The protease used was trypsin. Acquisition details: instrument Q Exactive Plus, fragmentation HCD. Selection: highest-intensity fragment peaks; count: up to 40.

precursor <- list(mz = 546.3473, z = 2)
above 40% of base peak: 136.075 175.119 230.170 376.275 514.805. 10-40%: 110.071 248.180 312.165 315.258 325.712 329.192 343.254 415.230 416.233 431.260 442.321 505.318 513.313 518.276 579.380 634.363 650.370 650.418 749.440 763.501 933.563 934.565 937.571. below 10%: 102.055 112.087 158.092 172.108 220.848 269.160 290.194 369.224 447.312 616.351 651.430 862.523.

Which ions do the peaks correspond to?
H immonium at 110.071, R-NH3 immonium at 112.087, y1-NH3 at 158.092, y1 at 175.119, tag ion at 230.170, y3-NH3 at 312.165, a1 at 315.258, b4++ at 325.712, y3 at 329.192, b1 at 343.254, b2 at 442.321, y5 at 513.313, b3 at 579.380, y6 at 650.370, b4 at 650.418, y7 at 749.440, b5 at 763.501

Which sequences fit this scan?
[TMT6plex]-IVHAIPGR (confidence 99%)